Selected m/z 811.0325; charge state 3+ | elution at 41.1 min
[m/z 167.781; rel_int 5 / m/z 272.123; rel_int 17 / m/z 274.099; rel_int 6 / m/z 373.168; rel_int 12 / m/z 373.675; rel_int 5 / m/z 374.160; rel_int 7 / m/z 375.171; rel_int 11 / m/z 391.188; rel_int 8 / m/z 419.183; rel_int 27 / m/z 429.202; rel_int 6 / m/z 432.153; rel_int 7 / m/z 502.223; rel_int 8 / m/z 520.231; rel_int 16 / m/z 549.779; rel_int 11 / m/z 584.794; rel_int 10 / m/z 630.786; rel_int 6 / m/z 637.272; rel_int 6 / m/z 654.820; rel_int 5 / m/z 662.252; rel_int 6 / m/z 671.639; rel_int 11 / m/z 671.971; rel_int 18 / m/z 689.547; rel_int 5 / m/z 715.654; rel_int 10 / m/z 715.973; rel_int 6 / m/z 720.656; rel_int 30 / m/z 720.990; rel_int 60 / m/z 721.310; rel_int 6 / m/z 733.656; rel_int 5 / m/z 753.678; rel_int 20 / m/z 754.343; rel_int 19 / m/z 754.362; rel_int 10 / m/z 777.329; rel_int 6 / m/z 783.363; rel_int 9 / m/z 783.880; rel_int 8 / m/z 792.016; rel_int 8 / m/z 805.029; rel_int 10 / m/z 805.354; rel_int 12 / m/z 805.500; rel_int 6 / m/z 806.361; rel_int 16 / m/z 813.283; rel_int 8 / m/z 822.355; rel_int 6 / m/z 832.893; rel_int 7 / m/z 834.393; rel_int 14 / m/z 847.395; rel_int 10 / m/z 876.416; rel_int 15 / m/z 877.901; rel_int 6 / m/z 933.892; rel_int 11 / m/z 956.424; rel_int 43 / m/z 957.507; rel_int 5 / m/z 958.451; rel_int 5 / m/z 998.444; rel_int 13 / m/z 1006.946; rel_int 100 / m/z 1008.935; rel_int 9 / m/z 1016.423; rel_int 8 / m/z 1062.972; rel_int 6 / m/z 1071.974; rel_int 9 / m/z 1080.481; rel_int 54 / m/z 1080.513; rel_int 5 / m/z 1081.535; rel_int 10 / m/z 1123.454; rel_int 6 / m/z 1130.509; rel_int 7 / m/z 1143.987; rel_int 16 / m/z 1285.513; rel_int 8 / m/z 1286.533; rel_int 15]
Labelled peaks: b3 = 272.123; b4 = 419.183; b5-H2O = 502.223; b5 = 520.231; y9++ = 584.794; b6-H2O = 662.252; y17+++ = 720.656; y17+++ M+1 = 720.990; y18+++ = 753.678; y12++ = 783.363; y19+++ = 792.016; precursor-H2O+++ = 805.029; precursor-NH3+++ = 805.354; y13++ = 832.893; y6 = 847.395; y14++ = 876.416; y15++ = 956.424; y16-NH3++ = 998.444; y16++ = 1006.946; y17-NH3++ = 1071.974; y17++ = 1080.481; y8-NH3 = 1080.513
Proposed sequence: GDVFTC[Carbamidomethyl]SVMHEALHNH[Carbamidomethyl]YTQK 35%
Measured neutral mass: 2430.076 Da

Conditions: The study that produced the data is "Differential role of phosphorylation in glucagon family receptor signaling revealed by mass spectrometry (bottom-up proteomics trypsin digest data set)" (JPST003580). Source organism: Homo sapiens. Experimental condition: strain: FreeStyle 293-F; material: cells; treatment: vehicle (DMSO); time: 10 min. Enzyme: trypsin.